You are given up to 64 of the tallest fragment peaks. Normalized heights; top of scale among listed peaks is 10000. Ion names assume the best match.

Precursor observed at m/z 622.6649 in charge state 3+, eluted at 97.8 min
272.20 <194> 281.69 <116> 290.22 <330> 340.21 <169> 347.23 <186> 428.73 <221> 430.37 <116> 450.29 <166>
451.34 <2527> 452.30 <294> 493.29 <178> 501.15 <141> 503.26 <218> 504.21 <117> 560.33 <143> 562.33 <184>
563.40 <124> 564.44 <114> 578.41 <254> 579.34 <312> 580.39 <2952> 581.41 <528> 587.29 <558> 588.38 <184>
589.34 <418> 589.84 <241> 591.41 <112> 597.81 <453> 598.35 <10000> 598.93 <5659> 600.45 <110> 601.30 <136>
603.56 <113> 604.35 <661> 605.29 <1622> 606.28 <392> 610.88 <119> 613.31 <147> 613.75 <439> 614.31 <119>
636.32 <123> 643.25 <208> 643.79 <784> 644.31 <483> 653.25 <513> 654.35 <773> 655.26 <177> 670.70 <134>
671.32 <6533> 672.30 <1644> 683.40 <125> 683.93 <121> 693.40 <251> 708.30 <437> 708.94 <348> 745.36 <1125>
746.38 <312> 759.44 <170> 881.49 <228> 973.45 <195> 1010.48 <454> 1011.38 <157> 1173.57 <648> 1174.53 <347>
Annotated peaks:
451.34: y1
580.39: y2
693.40: y3
428.73: y4 2+
598.35: y7 2+
671.32: b6
881.49: b8
1010.48: b9
1173.57: b10
587.29: b10 2+
643.79: b11 2+
708.30: b12 2+
589.34: y7-H2O 2+
653.25: b6-H2O
578.41: b10-H2O 2+
452.30: y1 13C
581.41: y2 13C
672.30: b6 13C
1011.38: b9 13C
1174.53: b10 13C
Candidate peptides:
  NEEQGIPLEYLEK(tmtpro) (prob. 99%)
Theoretical neutral mass: 1864.9743 Da | Precursor mass error: -0.8 ppm | Bonds covered: 6 of 12 | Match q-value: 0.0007 | Protein: Deoxycytidine kinase (DCK, P27707) | Precursor neutral mass: 1864.973 Da | Order not fixed by the main ion series: N1-I6, P7-L8

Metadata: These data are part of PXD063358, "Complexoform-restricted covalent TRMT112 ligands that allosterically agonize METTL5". Origin (species): Homo sapiens. The sample: strain: Ramos; material: cells; extract: streptavidin enrichment of probe-labelled proteins (protein-directed ABPP); method: TMT multiplex, MS3, Orbitrap; multiplexed conditions: DMSO or competitors FWG-1A, FWG-1B, FWG-2A, FWG-2B (50 µM, 3 h) followed by alkyne probes FWG-3A, FWG-3B, FWG-4A, FWG-4B (10 µM, 1 h); fraction: 03. Digestion was done with trypsin. MS2 fragmentation method: CID. Fragment tolerance: 0.5 m/z.